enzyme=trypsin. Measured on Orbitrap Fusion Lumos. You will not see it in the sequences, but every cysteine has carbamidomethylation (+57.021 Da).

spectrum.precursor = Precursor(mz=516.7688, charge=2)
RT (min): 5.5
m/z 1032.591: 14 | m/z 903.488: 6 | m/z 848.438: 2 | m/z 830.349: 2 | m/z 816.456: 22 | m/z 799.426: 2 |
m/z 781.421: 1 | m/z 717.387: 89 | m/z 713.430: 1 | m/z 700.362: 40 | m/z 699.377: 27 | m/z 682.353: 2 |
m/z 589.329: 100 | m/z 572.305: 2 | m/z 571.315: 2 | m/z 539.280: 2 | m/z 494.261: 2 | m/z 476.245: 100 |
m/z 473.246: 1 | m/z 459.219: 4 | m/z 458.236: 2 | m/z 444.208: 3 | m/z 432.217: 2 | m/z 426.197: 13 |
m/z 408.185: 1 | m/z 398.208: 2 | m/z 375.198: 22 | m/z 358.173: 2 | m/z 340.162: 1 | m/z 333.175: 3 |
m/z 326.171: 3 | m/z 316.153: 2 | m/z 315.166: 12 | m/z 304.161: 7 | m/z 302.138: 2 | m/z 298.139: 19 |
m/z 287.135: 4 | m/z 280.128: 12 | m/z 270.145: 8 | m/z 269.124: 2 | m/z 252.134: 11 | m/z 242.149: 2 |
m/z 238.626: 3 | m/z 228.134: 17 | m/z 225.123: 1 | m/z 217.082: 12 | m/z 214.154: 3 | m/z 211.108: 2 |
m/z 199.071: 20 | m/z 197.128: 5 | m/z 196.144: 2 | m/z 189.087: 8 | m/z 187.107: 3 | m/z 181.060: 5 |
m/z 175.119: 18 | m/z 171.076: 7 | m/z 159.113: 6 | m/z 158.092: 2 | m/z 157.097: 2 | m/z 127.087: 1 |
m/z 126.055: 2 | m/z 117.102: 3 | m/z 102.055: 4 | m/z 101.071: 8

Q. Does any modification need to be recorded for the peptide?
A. No reportable modification.

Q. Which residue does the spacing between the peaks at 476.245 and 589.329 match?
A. Taking the difference yields 113.084, in agreement with leucine or isoleucine (L/I), residue mass 113.084.

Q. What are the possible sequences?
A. ESVQITAER (prob. 99%)

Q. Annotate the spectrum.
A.
175.12: y1
304.16: y2
375.20: y3
476.25: y4
238.63: y4++
589.33: y5
717.39: y6
816.46: y7
903.49: y8
217.08: b2
316.15: b3
444.21: b4
158.09: y1-NH3
287.14: y2-NH3
358.17: y3-NH3
458.24: y4-H2O
459.22: y4-NH3
571.32: y5-H2O
572.31: y5-NH3
699.38: y6-H2O
700.36: y6-NH3
799.43: y7-NH3
199.07: b2-H2O
298.14: b3-H2O
426.20: b4-H2O
539.28: b5-H2O
102.06: a1
189.09: a2
159.11: SV-CO internal
187.11: SV internal
214.15: QI-CO internal
228.13: VQ internal
242.15: QI internal
315.17: SVQ internal
101.07: imm Q

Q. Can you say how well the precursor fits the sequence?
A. The error is -1.6 ppm, given a calculated m/z of 516.7696.

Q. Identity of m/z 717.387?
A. What appears at m/z 717.387 is y6, namely the last 6 residues (QITAER), charge 1+.

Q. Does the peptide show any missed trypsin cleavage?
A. No missed cleavages.